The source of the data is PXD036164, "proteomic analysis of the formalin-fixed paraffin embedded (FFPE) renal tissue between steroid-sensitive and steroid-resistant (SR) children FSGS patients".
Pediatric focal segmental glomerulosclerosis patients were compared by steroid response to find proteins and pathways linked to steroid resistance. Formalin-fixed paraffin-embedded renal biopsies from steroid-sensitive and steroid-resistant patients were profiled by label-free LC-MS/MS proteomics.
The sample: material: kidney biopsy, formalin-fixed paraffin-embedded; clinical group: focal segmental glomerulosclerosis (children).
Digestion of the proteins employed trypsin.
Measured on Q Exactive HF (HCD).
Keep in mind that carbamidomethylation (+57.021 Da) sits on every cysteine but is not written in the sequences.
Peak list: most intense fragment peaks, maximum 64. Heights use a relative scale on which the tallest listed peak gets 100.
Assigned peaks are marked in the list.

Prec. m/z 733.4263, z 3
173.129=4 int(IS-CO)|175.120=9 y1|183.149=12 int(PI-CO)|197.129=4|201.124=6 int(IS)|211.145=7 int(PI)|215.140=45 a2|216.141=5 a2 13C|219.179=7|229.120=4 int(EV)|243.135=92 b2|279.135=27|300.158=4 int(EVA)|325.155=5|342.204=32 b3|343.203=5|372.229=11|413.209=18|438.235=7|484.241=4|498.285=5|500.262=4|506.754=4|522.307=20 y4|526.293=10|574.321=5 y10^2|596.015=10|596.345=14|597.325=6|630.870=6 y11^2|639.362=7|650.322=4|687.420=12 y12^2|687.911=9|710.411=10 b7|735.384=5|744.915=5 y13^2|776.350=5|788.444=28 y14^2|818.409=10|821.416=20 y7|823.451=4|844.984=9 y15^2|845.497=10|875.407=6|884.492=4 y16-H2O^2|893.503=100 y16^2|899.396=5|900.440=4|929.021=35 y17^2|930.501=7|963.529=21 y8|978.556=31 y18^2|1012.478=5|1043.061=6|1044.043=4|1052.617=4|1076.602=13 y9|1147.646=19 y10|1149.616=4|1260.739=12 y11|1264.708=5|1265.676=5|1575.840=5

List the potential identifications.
{"LEVAPISDIIAIK(+14.02)SPDTFVR": "very likely"}